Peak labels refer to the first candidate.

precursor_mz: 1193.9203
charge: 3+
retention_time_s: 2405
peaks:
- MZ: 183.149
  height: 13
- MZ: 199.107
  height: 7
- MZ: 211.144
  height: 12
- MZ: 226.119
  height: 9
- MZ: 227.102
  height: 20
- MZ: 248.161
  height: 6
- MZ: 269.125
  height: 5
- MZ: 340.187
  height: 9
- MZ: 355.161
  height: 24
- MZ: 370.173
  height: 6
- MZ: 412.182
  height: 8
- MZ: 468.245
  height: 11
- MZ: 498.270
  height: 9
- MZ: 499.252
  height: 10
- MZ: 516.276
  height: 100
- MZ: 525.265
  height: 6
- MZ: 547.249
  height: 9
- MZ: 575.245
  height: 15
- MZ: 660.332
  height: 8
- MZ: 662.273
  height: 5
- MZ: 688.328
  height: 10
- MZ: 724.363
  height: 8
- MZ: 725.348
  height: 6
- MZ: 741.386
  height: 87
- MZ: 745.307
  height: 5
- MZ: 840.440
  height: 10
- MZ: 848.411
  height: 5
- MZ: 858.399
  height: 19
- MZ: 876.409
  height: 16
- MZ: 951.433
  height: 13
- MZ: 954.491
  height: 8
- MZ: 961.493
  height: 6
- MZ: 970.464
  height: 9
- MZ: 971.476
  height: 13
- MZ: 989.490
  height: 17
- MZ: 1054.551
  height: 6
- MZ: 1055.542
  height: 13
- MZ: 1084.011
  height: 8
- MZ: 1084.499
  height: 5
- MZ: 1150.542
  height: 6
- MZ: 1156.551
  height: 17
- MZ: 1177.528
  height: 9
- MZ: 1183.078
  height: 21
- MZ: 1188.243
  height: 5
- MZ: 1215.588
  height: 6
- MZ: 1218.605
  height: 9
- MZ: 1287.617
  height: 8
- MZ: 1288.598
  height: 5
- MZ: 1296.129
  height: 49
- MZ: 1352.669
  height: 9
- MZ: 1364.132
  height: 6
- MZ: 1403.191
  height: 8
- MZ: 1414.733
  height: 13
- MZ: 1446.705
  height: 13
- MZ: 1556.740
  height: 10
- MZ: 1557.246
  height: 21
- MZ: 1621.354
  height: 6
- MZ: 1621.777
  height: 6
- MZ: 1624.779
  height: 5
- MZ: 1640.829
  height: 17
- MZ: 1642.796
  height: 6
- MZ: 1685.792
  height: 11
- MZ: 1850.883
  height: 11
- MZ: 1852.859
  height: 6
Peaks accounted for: 248.16 (y2), 516.28 (y5), 741.39 (y7), 954.49 (y9), 1055.54 (y10), 1218.61 (y11), 1414.73 (y13), 1640.83 (y15), 1054.55 (y19 2+), 1183.08 (y21 2+), 1296.13 (y23 2+), 1352.67 (y24 2+), 1403.19 (y25 2+), 1446.71 (y26 2+), 1556.74 (y28 2+), 211.14 (b2), 340.19 (b3), 468.25 (b4), 525.27 (b5), 688.33 (b6), 876.41 (b8), 989.49 (b9), 1215.59 (b11), 970.46 (b17 2+), 498.27 (y5-H2O), 499.25 (y5-NH3), 724.36 (y7-NH3), 1287.62 (y23-NH3 2+), 858.40 (b8-H2O), 971.48 (b9-H2O), 183.15 (a2), 660.33 (a6), 848.41 (a8), 961.49 (a9), 1188.24 (precursor-NH3 3+), 199.11 (internal PE-CO), 226.12 (internal PQ), 227.10 (internal PE), 269.13 (internal PGN), 355.16 (internal PEQ), 370.17 (internal PGNT), 412.18 (internal PEQG), 575.25 (internal PEQGY), 662.27 (internal PEQGYS), 1557.25 (y28 2+ iso1)
Possible identities:
* IPEQGYSTLPEPC[Carbamidomethyl]PVRDPEPVYTNVPQPGNTK (0.98)
Theoretical neutral mass: 3578.7351 Da
Bond coverage: 18 of 31
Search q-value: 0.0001
Protein match: Uncharacterized protein (LOC783113, A0A3Q1LK53)
Location: 54-85
Protein's organism: Bos taurus
Order not shown by the fragments: I1-P2, P10-E11, P12-C13, P14-D17, P18-E19, P20-V21, N24-V25, P26-Q27, P28-N30, T31-K32

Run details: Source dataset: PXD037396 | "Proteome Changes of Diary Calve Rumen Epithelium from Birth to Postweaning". Origin (species): Bos taurus. Sample conditions: strain: Holstein; material: rumen epithelium. Digestion enzyme: trypsin. Peptides were fragmented with HCD and the spectra were recorded on Q Exactive HF.